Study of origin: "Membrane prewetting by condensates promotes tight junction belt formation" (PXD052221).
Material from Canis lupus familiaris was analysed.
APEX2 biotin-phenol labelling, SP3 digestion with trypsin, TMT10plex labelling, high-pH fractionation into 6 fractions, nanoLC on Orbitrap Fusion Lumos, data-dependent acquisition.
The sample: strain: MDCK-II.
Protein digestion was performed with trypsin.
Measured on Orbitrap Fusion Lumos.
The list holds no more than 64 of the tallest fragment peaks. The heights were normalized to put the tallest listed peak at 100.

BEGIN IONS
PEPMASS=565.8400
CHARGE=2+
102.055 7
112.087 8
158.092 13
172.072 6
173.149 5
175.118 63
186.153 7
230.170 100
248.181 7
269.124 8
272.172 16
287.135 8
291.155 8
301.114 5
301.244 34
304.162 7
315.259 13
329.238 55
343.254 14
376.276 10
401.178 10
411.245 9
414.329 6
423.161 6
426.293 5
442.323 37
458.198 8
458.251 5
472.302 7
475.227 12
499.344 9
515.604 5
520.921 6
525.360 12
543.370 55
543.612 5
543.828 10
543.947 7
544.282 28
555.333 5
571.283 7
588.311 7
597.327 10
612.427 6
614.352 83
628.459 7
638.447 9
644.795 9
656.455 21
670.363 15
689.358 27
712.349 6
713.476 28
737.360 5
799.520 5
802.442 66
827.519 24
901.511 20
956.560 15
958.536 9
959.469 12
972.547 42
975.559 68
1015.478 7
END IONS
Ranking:
  [TMT6plex]-VITIGNER	50%
  [TMT6plex]-VITLGNER	50%
Interpreted peaks for the first candidate: imm E 102.055 | imm R-NH3 112.087 | y1-NH3 158.092 | int GN 172.072 | y1 175.118 | cleaved tag 230.170 | y2-NH3 287.135 | int GNE 301.114 | a1 301.244 | y2 304.162 | b1 329.238 | y3-NH3 401.178 | a2 414.329 | b2 442.323 | y4-NH3 458.198 | y4 475.227 | b3-H2O 525.360 | b3 543.370 | y5-NH3 571.283 | y5 588.311 | a4 628.459 | b4-H2O 638.447 | b4 656.455 | y6 689.358 | b5 713.476 | a6 799.520 | y7 802.442 | b6 827.519 | b7 956.560